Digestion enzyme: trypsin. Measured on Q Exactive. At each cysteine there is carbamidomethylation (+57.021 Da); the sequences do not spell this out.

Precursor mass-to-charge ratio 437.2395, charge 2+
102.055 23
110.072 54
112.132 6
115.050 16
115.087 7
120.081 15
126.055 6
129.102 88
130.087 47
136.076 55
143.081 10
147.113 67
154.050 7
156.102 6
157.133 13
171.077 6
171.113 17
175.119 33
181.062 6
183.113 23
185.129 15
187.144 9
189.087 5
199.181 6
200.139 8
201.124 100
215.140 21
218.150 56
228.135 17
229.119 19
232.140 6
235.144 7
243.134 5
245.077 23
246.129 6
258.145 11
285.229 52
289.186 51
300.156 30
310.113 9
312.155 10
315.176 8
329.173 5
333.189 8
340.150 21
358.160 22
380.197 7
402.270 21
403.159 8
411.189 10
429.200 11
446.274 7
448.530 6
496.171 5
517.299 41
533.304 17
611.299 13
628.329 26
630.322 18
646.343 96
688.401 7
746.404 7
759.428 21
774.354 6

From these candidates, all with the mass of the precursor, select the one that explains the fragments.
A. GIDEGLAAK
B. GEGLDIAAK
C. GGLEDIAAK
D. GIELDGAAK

Candidate C.

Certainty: 99%
Ions assigned:
102.06	immonium E
115.05	b2+
115.09	int(AA-CO)
129.10	y1-H2O+
130.09	y1-NH3+
143.08	int(AA)
147.11	y1+
157.13	int(IA-CO)
171.11	int(GL)
185.13	int(IA)
200.14	a3+
201.12	y2-NH3+
215.14	int(LE-CO)
218.15	y2+
228.14	b3+
229.12	int(DI)
243.13	int(LE)
245.08	int(ED)
289.19	y3+
300.16	int(GLE)
340.15	int(LED-H2O)
358.16	int(LED)
402.27	y4+
429.20	int(EDIA)
517.30	y5+
628.33	y6-H2O+
646.34	y6+
759.43	y7+